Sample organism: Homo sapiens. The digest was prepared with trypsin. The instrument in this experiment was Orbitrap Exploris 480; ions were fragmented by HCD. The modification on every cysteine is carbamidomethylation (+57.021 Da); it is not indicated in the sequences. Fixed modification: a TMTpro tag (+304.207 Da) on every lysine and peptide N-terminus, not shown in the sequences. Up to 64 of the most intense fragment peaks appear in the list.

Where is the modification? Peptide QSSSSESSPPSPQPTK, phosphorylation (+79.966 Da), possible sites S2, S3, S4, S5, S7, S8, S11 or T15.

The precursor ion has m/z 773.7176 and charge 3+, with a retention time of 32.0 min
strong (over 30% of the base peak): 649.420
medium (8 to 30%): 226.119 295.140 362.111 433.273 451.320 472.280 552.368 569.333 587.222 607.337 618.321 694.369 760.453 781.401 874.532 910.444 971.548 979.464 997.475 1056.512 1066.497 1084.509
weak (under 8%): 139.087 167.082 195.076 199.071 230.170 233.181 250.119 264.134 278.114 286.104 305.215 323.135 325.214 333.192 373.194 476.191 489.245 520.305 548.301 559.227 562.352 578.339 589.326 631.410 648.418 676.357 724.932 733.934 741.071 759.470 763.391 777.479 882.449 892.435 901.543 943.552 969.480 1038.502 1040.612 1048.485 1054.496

The modification sits at S11, so the peptide is QSSSSESSPPS(ph)PQPTK. Compatible with y8++ at 618.321 and b8+ at 1084.509: S11. Not compatible: S8. Judged by y8++ at 618.321, b7+ at 997.475 and b8+ at 1084.509, the fit is to S11 and not to S7. ion(s): y2+ at 552.368, y3+ at 649.420 and y5+ at 874.532 | fits: S11 | does not fit: T15.

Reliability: near certain, 99%
Labelled peaks: 226.119 internal-PQ, 305.215 whole tag, 325.214 y3++, 362.111 internal-PPS(ph), 433.273 b1+, 451.320 y1+, 472.280 y6-H3PO4++, 520.305 b2+, 552.368 y2+, 569.333 y8-H3PO4++, 587.222 internal-PPS(ph)PQ, 589.326 b3-H2O+, 607.337 b3+, 618.321 y8++, 631.410 y3-H2O+, 649.420 y3+, 676.357 b4-H2O+, 694.369 b4+, 759.470 y4-H2O+, 760.453 y4-NH3+, 763.391 b5-H2O+, 777.479 y4+, 781.401 b5+, 874.532 y5+, 882.449 a6+, 892.435 b6-H2O+, 910.444 b6+, 943.552 y6-H3PO4+, 969.480 a7+, 979.464 b7-H2O+, 997.475 b7+, 1040.612 y7-H3PO4+, 1056.512 a8+, 1066.497 b8-H2O+, 1084.509 b8+